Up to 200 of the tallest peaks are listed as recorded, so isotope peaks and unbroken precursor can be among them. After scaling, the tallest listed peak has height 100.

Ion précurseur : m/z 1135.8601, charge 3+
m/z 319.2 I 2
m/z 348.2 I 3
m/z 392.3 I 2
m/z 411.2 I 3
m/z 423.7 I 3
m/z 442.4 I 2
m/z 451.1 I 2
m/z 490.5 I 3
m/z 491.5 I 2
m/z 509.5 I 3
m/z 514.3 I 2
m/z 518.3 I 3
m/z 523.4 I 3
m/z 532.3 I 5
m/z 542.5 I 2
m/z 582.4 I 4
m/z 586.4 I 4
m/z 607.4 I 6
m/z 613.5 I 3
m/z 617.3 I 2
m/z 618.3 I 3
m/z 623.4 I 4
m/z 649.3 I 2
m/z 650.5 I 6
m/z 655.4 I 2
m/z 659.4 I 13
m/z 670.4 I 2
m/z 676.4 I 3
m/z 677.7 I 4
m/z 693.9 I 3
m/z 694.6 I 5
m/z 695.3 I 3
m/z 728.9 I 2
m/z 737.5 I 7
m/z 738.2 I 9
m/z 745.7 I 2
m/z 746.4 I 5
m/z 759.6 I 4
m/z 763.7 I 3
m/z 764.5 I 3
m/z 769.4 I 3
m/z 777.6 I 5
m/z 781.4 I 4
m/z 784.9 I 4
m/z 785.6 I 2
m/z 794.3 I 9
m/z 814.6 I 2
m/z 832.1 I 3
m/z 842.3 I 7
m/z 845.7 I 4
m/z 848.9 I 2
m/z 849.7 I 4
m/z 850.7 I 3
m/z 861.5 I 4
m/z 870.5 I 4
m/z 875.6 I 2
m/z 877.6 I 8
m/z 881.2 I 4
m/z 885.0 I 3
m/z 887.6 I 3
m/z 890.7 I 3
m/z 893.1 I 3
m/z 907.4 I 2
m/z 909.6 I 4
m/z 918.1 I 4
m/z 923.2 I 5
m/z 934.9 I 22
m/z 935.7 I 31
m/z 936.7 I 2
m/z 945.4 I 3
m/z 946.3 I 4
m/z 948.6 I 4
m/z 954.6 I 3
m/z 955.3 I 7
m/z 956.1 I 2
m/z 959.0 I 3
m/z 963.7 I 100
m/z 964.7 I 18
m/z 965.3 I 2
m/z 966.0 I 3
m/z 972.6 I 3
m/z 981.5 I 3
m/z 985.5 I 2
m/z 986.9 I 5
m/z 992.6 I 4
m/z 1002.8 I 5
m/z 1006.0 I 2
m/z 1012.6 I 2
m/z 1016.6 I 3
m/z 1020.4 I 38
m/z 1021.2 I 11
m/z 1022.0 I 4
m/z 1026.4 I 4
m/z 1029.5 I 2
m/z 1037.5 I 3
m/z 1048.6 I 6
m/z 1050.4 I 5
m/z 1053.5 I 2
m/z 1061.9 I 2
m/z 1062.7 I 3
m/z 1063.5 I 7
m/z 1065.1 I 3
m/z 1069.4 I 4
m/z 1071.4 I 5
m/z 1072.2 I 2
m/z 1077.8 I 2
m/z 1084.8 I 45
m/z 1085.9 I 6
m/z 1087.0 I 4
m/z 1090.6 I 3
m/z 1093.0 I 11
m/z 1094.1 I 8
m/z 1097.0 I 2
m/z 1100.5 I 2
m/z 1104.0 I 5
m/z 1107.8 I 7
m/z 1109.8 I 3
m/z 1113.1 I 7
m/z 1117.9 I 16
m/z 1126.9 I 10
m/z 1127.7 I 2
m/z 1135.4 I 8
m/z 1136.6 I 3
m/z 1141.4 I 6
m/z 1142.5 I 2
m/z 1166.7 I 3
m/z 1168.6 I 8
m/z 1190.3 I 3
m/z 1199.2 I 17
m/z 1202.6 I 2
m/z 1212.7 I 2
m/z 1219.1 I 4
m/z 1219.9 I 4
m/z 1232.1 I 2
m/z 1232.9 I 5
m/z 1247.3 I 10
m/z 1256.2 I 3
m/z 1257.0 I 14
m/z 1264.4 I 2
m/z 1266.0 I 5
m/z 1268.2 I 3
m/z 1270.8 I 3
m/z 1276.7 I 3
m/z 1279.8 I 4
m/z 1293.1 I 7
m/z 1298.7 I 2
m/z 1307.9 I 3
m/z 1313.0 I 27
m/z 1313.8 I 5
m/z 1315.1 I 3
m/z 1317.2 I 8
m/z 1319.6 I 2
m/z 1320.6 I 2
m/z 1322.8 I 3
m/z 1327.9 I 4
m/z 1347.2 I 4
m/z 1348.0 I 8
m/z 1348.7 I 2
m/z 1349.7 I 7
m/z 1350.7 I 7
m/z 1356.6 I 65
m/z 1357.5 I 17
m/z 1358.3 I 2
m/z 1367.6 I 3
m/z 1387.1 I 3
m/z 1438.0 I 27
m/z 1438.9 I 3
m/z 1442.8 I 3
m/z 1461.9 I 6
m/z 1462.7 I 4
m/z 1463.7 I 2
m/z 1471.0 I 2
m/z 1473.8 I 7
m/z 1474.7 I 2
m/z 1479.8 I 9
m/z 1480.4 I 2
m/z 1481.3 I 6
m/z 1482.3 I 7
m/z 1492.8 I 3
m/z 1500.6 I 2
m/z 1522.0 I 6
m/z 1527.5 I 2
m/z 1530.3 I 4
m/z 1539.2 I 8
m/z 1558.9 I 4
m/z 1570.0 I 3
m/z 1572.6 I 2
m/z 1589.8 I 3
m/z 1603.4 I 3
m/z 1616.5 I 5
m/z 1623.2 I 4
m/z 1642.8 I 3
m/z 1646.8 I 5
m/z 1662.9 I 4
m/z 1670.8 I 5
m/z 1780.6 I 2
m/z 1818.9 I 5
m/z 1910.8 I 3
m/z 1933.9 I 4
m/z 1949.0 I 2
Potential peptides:
* ISENSYSLDDLEIGPGQ(deam)LSSSTFDSEKNESR (65%)
* ISENSYSLDDLEIGPGQLSSSTFDSEKN(deam)ESR (25%)
Species: Homo sapiens
Neutral mass: 3404.558 Da
Ion assignments, assuming the first:
mz,ion
781.4,b_7
935.7,y_17++
963.7,y_18++
1020.4,y_19++
1084.8,y_20++
1199.2,y_22++
1212.7,y_10
1257.0,y_23++
1313.0,y_24++
1356.6,y_25++
1438.0,y_26++
1479.8,b_13

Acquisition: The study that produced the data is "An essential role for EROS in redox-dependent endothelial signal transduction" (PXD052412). Organism: Homo sapiens. Peptides were generated by digestion with trypsin. Run on LTQ Orbitrap Elite, fragmented with CID. MS2 resolution: low (0.5 m/z tolerance).